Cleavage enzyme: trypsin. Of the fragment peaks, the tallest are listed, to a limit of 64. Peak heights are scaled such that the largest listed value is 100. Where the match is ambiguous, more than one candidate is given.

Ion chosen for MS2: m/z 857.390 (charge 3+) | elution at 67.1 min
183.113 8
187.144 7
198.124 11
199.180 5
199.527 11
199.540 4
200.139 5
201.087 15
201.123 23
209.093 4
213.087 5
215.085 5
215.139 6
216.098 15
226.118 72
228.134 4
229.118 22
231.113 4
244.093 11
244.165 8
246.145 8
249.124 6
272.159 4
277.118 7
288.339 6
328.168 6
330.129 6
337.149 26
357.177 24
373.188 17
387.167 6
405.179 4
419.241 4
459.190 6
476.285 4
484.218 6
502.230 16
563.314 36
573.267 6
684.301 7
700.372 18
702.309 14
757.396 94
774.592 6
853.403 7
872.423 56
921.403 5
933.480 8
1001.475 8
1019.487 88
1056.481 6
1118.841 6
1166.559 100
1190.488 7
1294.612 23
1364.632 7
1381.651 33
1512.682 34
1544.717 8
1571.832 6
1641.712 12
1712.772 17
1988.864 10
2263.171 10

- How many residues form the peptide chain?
  22 residues.

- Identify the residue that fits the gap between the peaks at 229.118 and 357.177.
  The gap comes to 128.059. The residue that fits is glutamine (Q), residue mass 128.059.

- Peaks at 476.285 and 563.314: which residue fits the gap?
  Gap of 87.029 observed, consistent with residue mass 87.032 for serine (S).

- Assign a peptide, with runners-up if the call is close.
  LDQPQFEAEMSQFFDGHSTTVR (99%)

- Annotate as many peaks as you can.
  198.124 is internal QP-CO | 201.087 is internal EA | 201.123 is a2 | 216.098 is internal SQ | 226.118 is internal QP | 229.118 is b2 | 244.093 is internal DQ | 249.124 is internal FE-CO | 277.118 is internal FE | 330.129 is internal EAE | 357.177 is b3 | 373.188 is internal PQF | 387.167 is internal QFE-H2O | 405.179 is internal QFE | 476.285 is y4 | 502.230 is internal PQFE | 563.314 is y5 | 573.267 is internal PQFEA | 700.372 is y6 | 702.309 is internal PQFEAE | 757.396 is y7 | 872.423 is y8 | 921.403 is y16^2+ | 1001.475 is y9-H2O | 1019.487 is y9 | 1166.559 is y10 | 1294.612 is y11 | 1364.632 is y12-NH3 | 1381.651 is y12 | 1512.682 is y13 | 1641.712 is y14 | 1712.772 is y15 | 1988.864 is y17

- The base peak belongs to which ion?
  The ion y10 accounts for m/z 1166.559: the last 10 residues (FFDGHSTTVR), charge 1+.

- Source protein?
  Glycine--tRNA ligase (A0A3Q0KEV1), residues 946 to 967; number of other genes with the same peptide: 2.